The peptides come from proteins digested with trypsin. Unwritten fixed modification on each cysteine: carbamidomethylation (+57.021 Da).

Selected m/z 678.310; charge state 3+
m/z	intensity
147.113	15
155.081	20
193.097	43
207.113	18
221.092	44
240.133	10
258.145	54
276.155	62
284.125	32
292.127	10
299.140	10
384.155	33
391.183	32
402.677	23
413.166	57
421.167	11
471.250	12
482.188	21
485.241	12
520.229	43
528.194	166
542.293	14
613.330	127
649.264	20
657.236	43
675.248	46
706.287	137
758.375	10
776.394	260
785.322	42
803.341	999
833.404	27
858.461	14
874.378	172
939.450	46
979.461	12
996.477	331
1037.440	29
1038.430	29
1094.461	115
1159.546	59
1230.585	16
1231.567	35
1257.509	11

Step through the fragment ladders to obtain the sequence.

Precursor: m/z 678.310; charge: 3+; neutral mass: 2031.908 Da.

y series, C-terminal end first, starting from the mass of water plus a proton (19.018):
y1 147.113: +128.095 = K
y2 276.155: +129.042 = E
y3 391.183: +115.028 = D
y4 520.229: +129.046 = E
y5 649.264: +129.035 = E
y6 706.287: +57.023 = G
y7 803.341: +97.054 = P
y8 874.378: +71.037 = A
y9 1037.440: +163.062 = Y
y10 1094.461: +57.021 = G
Step from the final y ion to the whole peptide (MH+): 938.45 = residues not identified by this step

Stepping through the b ions from the N-terminus, beginning from a proton (1.007):
b? 542.293: +541.286 = residues not identified by this step
b? 613.330: +71.037 = A
b? 776.394: +163.064 = Y
b? 939.450: +163.056 = Y
b? 996.477: +57.027 = G
b? 1159.546: +163.069 = Y
b? 1230.585: +71.039 = A

What the steps support is <gap 541.286>AYYGYAPGEEDEK; they leave the rest open.

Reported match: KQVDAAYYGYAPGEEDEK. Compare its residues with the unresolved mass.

KQVDA accounts for the 541.286 gap (calc. 541.286).
Peptide mass: 2031.906 Da (calculated).

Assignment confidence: high, 99%
What each peak is:
y1 147.113
internal PG 155.081
internal YG-CO 193.097
internal YG 221.092
b2-NH3 240.133
y2-H2O 258.145
y2 276.155
internal PGE 284.125
internal GYA 292.127
internal YYG 384.155
y3 391.183
internal PGEE 413.166
y4 520.229
internal PGEED 528.194
b5 542.293
b6 613.330
y5 649.264
internal PGEEDE 657.236
y6 706.287
b7-H2O 758.375
b7 776.394
y7 803.341
y8 874.378
b8 939.450
b9 996.477
y9 1037.440
y10 1094.461
b10 1159.546
b11 1230.585